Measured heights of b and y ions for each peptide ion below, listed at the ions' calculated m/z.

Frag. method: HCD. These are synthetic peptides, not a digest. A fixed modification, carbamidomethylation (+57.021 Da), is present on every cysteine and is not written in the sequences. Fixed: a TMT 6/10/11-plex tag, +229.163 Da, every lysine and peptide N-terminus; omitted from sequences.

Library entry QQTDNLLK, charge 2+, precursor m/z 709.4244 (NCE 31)
358.23	56	b(1)
376.28	66	y(1)
486.29	31	b(2)
489.36	30	y(2)
587.34	14	b(3)
602.44	11	y(3)
702.36	100	b(4)
716.49	86	y(4)
816.40	20	b(5)
831.51	20	y(5)
929.49	41	b(6)
932.56	35	y(6)
1042.57	51	b(7)
1060.62	48	y(7)

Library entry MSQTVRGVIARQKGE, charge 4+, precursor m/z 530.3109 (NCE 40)
148.06	14	y(1)
205.08	14	y(2)
361.21	21	b(1)
423.75	5	y(5)^2
448.24	21	b(2)
459.27	12	y(6)^2
466.76	19	b(6)^2
476.95	19	b(11)^3
481.30	10	y(11)^3
495.27	10	b(7)^2
514.98	2	y(12)^3
515.81	36	y(7)^2
519.63	2	b(12)^3
544.81	52	b(8)^2
557.67	2	y(13)^3
562.34	31	y(3)
565.35	14	y(8)^2
576.30	50	b(3)
586.68	21	y(14)^3
593.86	100	y(9)^2
601.35	60	b(9)^2
636.87	29	b(10)^2
677.35	40	b(4)
690.40	21	y(4)
714.92	7	b(11)^2
776.42	7	b(5)
778.95	5	b(12)^2

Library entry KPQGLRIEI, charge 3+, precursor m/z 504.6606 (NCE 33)
132.10	6	y(1)
261.14	2	y(2)
294.22	100	b(1)^2
374.23	2	y(3)
406.77	9	b(3)^2
435.28	13	b(4)^2
463.28	24	y(8)^2
491.83	13	b(5)^2
569.88	2	b(6)^2
587.43	20	b(1)
643.41	2	y(5)
700.44	8	y(6)
828.49	3	y(7)
925.55	55	y(8)

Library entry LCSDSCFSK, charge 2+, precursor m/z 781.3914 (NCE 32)
343.25	60	b(1)
376.28	62	y(1)
463.31	34	y(2)
503.28	26	b(2)
590.32	12	b(3)
610.27	1	y(8)^2
610.38	23	y(3)
705.34	100	b(4)
770.41	17	y(4)
792.38	15	b(5)
857.44	90	y(5)
952.41	22	b(6)
972.47	18	y(6)
1059.50	28	y(7)
1099.47	21	b(7)
1219.53	59	y(8)

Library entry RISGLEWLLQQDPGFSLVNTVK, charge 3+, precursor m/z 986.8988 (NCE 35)
376.28	44	y(1)
378.75	1	b(5)^2
386.27	4	b(1)
443.27	17	b(6)^2
475.34	19	y(2)
499.36	3	b(2)
536.31	33	b(7)^2
576.39	23	y(3)
586.39	3	b(3)
592.85	47	b(8)^2
643.41	3	b(4)
645.88	9	y(10)^2
649.40	27	b(9)^2
690.43	59	y(4)
713.42	28	b(10)^2
756.49	6	b(5)
777.45	11	b(11)^2
789.50	38	y(5)
834.97	100	b(12)^2
883.49	1	b(13)^2
885.54	26	b(6)
902.59	16	y(6)
912.00	10	b(14)^2
985.54	6	b(15)^2
989.62	27	y(7)
1029.05	10	b(16)^2
1071.61	19	b(7)
1085.60	3	b(17)^2
1135.13	2	b(18)^2
1136.69	6	y(8)
1184.70	24	b(8)
1192.15	1	b(19)^2
1193.71	9	y(9)
1290.76	52	y(10)
1297.78	21	b(9)
1405.79	8	y(11)
1425.84	11	b(10)
1533.85	4	y(12)
1553.90	4	b(11)
1661.91	1	y(13)
1668.93	20	b(12)